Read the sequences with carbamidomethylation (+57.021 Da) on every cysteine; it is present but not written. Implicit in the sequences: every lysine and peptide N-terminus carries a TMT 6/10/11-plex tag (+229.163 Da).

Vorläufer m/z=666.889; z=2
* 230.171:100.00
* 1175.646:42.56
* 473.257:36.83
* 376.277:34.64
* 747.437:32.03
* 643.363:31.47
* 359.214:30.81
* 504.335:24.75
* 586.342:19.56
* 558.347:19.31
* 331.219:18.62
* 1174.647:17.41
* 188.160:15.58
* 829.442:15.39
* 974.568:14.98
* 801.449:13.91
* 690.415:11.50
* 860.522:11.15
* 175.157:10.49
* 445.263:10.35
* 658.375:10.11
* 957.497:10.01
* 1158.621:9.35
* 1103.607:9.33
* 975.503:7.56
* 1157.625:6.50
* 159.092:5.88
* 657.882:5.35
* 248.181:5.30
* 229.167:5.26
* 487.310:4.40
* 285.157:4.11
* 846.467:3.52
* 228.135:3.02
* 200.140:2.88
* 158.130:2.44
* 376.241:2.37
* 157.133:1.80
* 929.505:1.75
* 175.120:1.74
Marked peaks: y1+ +K 376.277 | y2+ +Q 504.335 | y3+ +W 690.415 | y4+ +G 747.437 | y5+ +L 860.522 | y6+ +N 974.568 | b1+ +E 359.214 | b2+ +N 473.257 | b3+ +L 586.342 | b4+ +G 643.363 | b5+ +W 829.442 | b6+ +Q 957.497 | y2-NH3+ 487.310 | a1+ 331.219 | a2+ 445.263 | a3+ 558.347 | a5+ 801.449 | a6+ 929.505 | parent-H2O++ 657.882 | parent-NH3++ 658.375 | NL-CO internal 200.140 | NL internal 228.135 | NLG internal 285.157 | W immonium 159.092 | intact tag 230.171
Best match: ENLGWQK (99%)
Modified residues: only the fixed ones; Chemical formula: C55[13C]8H99N13[15N]2O16; Calculated monoisotopic mass: 1331.7603 Da

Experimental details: The enzyme used for digestion was trypsin. Source instrument: Q Exactive HF.